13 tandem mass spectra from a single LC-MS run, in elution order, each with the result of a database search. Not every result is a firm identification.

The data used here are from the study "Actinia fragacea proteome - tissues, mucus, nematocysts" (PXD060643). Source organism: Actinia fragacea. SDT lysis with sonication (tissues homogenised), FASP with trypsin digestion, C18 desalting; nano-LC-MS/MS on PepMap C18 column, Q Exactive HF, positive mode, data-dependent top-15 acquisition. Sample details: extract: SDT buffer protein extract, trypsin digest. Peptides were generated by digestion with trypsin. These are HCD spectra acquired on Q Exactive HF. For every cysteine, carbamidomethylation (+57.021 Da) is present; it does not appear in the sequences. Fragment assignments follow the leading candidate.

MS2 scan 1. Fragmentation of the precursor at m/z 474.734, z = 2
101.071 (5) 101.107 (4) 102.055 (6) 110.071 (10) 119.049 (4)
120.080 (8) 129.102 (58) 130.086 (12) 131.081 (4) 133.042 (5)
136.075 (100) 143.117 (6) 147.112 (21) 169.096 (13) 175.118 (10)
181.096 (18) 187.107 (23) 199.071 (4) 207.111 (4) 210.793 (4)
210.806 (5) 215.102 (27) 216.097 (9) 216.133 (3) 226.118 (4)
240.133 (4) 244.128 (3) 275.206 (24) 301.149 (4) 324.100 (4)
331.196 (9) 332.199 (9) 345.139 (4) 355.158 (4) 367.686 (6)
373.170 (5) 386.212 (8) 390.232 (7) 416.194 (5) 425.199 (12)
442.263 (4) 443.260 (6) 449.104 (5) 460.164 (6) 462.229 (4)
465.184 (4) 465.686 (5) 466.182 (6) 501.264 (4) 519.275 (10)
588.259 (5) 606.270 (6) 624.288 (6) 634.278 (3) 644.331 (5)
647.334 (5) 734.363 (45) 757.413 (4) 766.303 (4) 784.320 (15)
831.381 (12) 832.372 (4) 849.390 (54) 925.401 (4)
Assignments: 101.071 imm. Q, 101.107 imm. K, 102.055 imm. E, 129.102 y1-H2O, 130.086 y1-NH3, 147.112 y1, 187.107 a2, 215.102 b2, 275.206 y2, 345.139 int(SQE), 355.158 int(EDK-H2O), 367.686 y6++, 373.170 int(EDK), 390.232 y3, 416.194 y7-H2O++, 425.199 y7++, 460.164 int(DSQE), 501.264 y4-H2O, 519.275 y4, 647.334 y5, 734.363 y6, 831.381 y7-H2O, 832.372 y7-NH3, 849.390 y7
Peptide candidates:
1. VDSQEDKK (confidence 99%)
Mods: none; Monoisotopic mass: 947.4560 Da; Neutral mass: 947.453 Da

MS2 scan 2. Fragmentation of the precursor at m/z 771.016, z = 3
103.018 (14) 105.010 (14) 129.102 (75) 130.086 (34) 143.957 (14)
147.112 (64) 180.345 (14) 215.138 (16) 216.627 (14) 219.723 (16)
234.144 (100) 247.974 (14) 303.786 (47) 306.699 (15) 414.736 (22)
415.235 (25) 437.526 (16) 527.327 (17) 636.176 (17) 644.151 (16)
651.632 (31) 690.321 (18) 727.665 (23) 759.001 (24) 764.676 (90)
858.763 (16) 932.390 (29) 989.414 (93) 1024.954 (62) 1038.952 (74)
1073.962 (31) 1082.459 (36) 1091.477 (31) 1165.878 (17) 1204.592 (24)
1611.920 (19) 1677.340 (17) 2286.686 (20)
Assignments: 129.102 y1-H2O, 130.086 y1-NH3, 147.112 y1, 215.138 a2, 234.144 y2, 414.736 y7++, 415.235 y7++ iso1, 651.632 y18+++, 727.665 y20+++, 764.676 parent-H2O+++, 932.390 b8, 989.414 b18++, 1038.952 b19++, 1073.962 b20-NH3++, 1082.459 b20++, 1204.592 y11
Peptide candidates:
1. EIDRDDTSSSSSSDRPQNVSK isolated at M+1 (confidence 90%)
Mods: none; Monoisotopic mass: 2309.0367 Da; Neutral mass: 2310.026 Da (M+1 peak)

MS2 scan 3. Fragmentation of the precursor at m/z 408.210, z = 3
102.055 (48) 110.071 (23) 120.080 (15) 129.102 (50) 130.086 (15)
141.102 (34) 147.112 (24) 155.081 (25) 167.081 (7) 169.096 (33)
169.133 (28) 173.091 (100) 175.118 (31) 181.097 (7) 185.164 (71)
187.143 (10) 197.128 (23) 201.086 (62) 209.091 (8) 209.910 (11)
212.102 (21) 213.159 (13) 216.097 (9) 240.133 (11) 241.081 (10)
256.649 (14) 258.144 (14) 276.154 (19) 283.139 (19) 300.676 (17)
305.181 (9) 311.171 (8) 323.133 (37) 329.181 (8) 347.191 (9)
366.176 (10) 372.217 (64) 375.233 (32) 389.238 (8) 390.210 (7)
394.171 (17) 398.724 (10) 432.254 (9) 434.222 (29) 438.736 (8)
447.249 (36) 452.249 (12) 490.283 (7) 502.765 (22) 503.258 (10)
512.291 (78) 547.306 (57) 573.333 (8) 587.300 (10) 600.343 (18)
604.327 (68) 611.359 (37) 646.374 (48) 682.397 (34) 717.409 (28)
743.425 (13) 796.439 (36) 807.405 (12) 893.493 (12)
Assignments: 102.055 imm. E, 110.071 imm. H, 173.091 a2, 175.118 y1, 201.086 b2, 256.649 y4++, 283.139 int(PNA), 375.233 y3, 390.210 y7-NH3++, 398.724 y7++, 438.736 y8-NH3++, 447.249 y8++, 502.765 y9-H2O++, 503.258 y9-NH3++, 512.291 y4, 611.359 y5, 682.397 y6, 796.439 y7, 893.493 y8
Peptide candidates:
1. AEEPNAVHSIR (confidence 99%)
Mods: none; Monoisotopic mass: 1221.6102 Da; Neutral mass: 1221.608 Da

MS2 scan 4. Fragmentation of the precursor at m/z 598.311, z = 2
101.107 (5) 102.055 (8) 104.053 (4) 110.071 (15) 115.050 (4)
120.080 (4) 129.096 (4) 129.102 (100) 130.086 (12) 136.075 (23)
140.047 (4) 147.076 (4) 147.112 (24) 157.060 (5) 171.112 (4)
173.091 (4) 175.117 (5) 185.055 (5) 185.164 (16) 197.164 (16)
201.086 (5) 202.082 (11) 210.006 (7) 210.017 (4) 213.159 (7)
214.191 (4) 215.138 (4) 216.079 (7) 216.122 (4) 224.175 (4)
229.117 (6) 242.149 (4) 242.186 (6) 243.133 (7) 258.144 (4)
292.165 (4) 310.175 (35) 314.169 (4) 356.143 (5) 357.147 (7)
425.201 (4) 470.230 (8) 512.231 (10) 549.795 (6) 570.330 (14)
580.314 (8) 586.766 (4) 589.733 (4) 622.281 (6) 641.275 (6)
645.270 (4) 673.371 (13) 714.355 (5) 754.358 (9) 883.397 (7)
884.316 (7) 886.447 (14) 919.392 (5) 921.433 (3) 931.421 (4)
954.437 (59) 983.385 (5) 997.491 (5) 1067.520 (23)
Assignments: none
Peptide candidates: not identified
Neutral mass: 1194.607 Da

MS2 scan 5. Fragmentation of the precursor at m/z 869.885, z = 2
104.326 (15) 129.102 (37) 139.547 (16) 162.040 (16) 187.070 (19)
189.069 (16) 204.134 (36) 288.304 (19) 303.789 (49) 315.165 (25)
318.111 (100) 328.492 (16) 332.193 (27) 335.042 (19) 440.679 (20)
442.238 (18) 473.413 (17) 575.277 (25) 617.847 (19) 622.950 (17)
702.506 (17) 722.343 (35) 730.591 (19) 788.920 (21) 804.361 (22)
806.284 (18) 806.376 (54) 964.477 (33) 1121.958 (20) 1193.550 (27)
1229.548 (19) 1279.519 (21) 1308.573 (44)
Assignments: 129.102 y1-H2O, 187.070 int(GE), 189.069 b2, 204.134 y2, 315.165 y3-NH3, 318.111 b3, 332.193 y3, 442.238 y4-H2O, 575.277 y5, 722.343 y6, 804.361 y14++, 964.477 y8, 1193.550 y10, 1279.519 b11, 1308.573 y11
Peptide candidates:
1. MGEIDNDNKFN(deam)QQGK (confidence 98%)
Mods: deamidation on N11; Monoisotopic mass: 1737.7628 Da; Neutral mass: 1737.755 Da

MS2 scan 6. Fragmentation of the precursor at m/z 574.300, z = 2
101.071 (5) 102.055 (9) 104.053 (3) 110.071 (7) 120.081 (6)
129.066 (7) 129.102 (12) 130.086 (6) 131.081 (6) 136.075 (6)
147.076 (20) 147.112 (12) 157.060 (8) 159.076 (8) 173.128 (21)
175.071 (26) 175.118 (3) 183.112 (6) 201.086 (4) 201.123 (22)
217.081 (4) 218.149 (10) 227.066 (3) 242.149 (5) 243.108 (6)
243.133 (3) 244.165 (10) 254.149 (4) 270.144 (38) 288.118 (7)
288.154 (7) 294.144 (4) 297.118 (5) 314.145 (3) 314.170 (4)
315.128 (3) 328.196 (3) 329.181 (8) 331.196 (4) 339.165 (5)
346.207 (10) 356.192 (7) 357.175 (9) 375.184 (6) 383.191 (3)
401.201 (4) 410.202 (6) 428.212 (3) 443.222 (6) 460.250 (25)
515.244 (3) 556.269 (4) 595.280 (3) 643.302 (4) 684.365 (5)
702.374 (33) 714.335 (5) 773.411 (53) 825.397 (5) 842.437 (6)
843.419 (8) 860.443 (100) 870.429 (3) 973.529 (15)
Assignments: 101.071 imm. Q, 102.055 imm. E, 129.102 y1-H2O, 130.086 y1-NH3, 131.081 int(SA-CO), 147.076 a2, 147.112 y1, 157.060 b2-H2O, 159.076 int(SA), 175.071 b2, 201.086 int(AE), 201.123 y2-NH3, 218.149 y2, 243.108 int(NQ), 243.133 int(EL), 270.144 b3-H2O, 288.118 int(SAE), 288.154 b3, 314.145 int(NQA), 314.170 int(AEL), 328.196 y3-H2O, 329.181 y3-NH3, 346.207 y3, 356.192 int(LNQ), 357.175 b4-H2O, 375.184 b4, 401.201 int(LSAE), 428.212 b5-H2O, 443.222 y4-NH3, 460.250 y4, 684.365 y6-H2O, 702.374 y6, 773.411 y7, 842.437 y8-H2O, 843.419 y8-NH3, 860.443 y8, 973.529 y9
Peptide candidates:
1. SSLSAELNQAK (confidence 99%)
Mods: none; Monoisotopic mass: 1146.5881 Da; Neutral mass: 1146.585 Da

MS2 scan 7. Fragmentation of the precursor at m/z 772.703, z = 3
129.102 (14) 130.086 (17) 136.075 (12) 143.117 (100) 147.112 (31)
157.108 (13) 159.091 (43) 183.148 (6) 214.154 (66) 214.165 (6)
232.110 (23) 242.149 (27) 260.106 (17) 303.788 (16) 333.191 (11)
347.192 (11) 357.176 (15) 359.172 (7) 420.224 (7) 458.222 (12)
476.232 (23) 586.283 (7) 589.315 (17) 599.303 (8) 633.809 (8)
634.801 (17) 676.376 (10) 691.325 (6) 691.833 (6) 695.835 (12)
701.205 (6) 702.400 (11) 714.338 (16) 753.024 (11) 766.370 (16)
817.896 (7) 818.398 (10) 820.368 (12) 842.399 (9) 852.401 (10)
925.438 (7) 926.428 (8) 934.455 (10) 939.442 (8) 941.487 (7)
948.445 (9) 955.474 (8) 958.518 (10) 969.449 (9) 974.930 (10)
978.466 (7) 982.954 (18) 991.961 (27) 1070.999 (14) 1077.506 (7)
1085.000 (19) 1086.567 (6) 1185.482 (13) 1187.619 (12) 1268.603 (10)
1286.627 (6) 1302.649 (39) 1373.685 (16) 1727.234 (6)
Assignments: 129.102 y1-H2O, 130.086 y1-NH3, 147.112 y1, 159.091 imm. W, 333.191 y2, 420.224 y3, 633.809 y12++, 676.376 b6, 691.325 y13++, 691.833 y13++ iso1, 695.835 b13++, 766.370 parent-H2O+++, 817.896 b15++, 818.398 b15++ iso1, 820.368 y15++, 852.401 b16-H2O++, 925.438 y8, 934.455 b8, 939.442 b18-H2O++, 948.445 b18++, 974.930 y18++, 978.466 y9-H2O, 982.954 b19-H2O++, 991.961 b19++, 1070.999 y20-H2O++, 1085.000 b20++
Peptide candidates:
1. RPLPPDEEDRGGAPFSSSSWK isolated at M+1 (confidence 99%)
Mods: none; Monoisotopic mass: 2314.0978 Da; Neutral mass: 2315.087 Da (M+1 peak)

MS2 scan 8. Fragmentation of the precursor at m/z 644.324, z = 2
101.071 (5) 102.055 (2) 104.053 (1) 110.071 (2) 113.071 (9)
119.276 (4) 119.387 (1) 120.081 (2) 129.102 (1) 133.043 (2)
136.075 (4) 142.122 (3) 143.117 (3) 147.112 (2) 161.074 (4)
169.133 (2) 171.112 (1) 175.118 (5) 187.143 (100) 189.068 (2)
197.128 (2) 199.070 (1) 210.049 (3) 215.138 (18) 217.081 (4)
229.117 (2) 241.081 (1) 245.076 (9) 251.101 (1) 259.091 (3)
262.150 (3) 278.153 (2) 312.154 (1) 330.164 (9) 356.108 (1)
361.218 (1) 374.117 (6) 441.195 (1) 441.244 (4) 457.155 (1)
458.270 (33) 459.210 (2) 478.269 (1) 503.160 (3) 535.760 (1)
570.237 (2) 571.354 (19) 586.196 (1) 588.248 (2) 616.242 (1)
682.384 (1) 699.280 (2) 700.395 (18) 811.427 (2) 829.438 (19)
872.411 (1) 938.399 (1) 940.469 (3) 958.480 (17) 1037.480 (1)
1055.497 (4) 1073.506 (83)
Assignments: none
Peptide candidates: unknown
Neutral mass: 1286.633 Da

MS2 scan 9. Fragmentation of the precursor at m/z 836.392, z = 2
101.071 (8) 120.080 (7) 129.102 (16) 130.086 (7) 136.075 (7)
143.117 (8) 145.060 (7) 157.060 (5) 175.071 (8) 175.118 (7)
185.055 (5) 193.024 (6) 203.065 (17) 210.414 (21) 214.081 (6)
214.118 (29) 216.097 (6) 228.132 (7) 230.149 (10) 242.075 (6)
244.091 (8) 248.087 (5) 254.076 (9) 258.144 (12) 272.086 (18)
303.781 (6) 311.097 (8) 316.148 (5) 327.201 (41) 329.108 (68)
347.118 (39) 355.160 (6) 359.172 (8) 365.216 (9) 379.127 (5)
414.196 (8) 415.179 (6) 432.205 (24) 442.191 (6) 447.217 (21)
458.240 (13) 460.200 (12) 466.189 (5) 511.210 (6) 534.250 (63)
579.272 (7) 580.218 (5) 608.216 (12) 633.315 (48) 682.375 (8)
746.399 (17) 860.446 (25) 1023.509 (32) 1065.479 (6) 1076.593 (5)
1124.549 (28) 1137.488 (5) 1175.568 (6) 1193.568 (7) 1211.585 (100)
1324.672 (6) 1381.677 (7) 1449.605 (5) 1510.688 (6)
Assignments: 129.102 y1-H2O, 130.086 y1-NH3, 136.075 imm. Y, 145.060 int(SG), 175.071 a2, 185.055 b2-H2O, 203.065 b2, 216.097 int(NE-CO), 228.132 int(NI), 244.091 int(NE), 258.144 y2-H2O, 272.086 b3-H2O, 327.201 int(NIV), 329.108 b4-H2O, 347.118 b4, 432.205 a5, 442.191 b5-H2O, 447.217 y4, 460.200 b5, 466.189 int(STYN), 534.250 y5, 633.315 y6, 746.399 y7, 860.446 y8, 1023.509 y9, 1124.549 y10, 1193.568 y11-H2O, 1211.585 y11, 1324.672 y12, 1381.677 y13
Peptide candidates:
1. DSSGISTYNIVSGNEK isolated at M+1 (confidence 99%)
Mods: none; Monoisotopic mass: 1669.7795 Da; Neutral mass: 1670.769 Da (M+1 peak)

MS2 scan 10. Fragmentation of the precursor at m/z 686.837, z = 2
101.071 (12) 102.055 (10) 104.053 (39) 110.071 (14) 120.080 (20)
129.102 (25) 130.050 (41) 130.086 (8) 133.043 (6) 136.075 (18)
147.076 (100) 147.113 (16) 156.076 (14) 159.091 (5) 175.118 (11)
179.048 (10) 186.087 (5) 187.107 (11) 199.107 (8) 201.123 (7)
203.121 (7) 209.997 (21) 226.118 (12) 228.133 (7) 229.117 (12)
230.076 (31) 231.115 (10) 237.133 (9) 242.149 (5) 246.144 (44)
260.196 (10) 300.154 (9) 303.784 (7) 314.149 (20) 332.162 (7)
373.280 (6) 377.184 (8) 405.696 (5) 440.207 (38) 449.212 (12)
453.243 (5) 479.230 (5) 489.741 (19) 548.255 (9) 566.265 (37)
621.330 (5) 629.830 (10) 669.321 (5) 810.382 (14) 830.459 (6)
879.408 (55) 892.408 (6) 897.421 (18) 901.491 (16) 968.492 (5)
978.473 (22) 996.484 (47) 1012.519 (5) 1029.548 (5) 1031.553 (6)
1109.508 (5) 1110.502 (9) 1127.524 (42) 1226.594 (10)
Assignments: 101.071 imm. Q, 104.053 imm. M, 110.071 imm. H, 120.080 imm. F, 130.050 y1-NH3, 147.076 y1, 187.107 int(SV), 203.121 int(VM-CO), 228.133 y2-H2O, 229.117 y2-NH3, 231.115 int(VM), 237.133 b2, 246.144 y2, 332.162 b6++, 377.184 y3, 405.696 b7++, 440.207 b8-H2O++, 449.212 b8++, 479.230 b4, 489.741 b9-H2O++, 548.255 b5-H2O, 566.265 b5, 810.382 b7, 879.408 b8-H2O, 897.421 b8, 968.492 a9, 978.473 b9-H2O, 996.484 b9, 1109.508 b10-H2O, 1110.502 b10-NH3, 1127.524 b10, 1226.594 b11
Peptide candidates:
1. HVQNSPFSVMVQ (confidence 99%)
Mods: none; Monoisotopic mass: 1371.6605 Da; Neutral mass: 1371.659 Da

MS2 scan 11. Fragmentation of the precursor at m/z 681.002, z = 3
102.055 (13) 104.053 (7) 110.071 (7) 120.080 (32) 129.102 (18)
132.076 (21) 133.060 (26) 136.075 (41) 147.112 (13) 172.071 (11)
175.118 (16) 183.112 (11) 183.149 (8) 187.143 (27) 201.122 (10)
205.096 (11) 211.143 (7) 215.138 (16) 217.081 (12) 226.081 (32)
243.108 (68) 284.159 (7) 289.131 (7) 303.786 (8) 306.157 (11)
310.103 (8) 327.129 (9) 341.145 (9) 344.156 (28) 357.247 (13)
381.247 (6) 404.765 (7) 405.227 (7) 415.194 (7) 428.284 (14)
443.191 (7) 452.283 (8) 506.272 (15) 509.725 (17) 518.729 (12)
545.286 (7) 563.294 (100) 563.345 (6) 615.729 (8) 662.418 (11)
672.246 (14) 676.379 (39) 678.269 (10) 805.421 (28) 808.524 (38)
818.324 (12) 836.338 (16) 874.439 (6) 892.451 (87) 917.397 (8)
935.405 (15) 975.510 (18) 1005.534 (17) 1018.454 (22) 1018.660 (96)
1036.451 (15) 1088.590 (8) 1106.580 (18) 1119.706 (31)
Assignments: 102.055 imm. E, 104.053 imm. M, 120.080 imm. F, 175.118 y1, 183.112 int(TV-H2O), 187.143 int(TI-CO), 201.122 int(TV), 215.138 int(TI), 217.081 int(SE), 289.131 y2-NH3, 306.157 y2, 405.227 y3, 506.272 y4, 509.725 b10-H2O++, 518.729 b10++, 545.286 y5-H2O, 563.294 y5, 676.379 y6, 678.269 b6, 805.421 y7, 818.324 b8-H2O, 836.338 b8, 874.439 y8-H2O, 892.451 y8, 917.397 b9-H2O, 935.405 b9, 1005.534 y9, 1036.451 b10, 1106.580 y10
Peptide candidates:
1. FDKDGDGTVTISELGTVMR (confidence 99%)
Mods: none; Monoisotopic mass: 2039.9834 Da; Neutral mass: 2039.984 Da

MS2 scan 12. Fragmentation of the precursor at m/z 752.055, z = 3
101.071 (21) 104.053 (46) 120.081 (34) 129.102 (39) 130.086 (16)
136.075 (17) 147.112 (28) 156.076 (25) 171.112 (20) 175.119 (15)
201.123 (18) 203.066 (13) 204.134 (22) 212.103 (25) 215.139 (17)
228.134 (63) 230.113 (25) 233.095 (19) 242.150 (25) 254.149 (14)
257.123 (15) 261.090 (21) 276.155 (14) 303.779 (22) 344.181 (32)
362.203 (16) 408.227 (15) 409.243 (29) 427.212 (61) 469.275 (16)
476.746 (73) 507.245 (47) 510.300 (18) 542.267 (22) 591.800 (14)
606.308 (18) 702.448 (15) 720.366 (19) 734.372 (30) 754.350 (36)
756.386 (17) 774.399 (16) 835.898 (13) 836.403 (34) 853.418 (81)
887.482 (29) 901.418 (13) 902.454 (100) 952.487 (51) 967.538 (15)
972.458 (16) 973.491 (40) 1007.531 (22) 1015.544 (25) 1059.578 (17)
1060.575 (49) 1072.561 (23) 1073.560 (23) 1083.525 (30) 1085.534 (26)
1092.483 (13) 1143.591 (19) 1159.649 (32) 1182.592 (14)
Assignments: 104.053 imm. M, 120.081 imm. F, 129.102 y1-H2O, 130.086 y1-NH3, 147.112 y1, 171.112 int(VA), 204.134 y2, 212.103 b4++, 242.150 int(AIG), 427.212 b8++, 476.746 b9++, 542.267 b10++, 591.800 b11++, 754.350 b7, 853.418 b8, 902.454 y9, 952.487 b9, 973.491 y10, 1072.561 y11, 1073.560 y11 iso1, 1083.525 b10, 1182.592 b11
Peptide candidates:
1. HVEGSPFVVMVVAPESSNAIGK (confidence 90%)
Mods: none; Monoisotopic mass: 2253.1464 Da; Neutral mass: 2253.143 Da

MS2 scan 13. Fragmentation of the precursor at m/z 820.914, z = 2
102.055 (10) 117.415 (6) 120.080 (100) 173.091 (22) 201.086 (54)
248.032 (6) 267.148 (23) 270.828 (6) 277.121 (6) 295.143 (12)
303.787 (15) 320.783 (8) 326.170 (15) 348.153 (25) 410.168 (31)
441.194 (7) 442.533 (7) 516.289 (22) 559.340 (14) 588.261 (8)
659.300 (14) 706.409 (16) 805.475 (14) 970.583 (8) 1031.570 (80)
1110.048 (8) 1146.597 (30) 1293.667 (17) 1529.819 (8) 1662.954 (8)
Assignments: none
Peptide candidates: not identified
Neutral mass: 1639.813 Da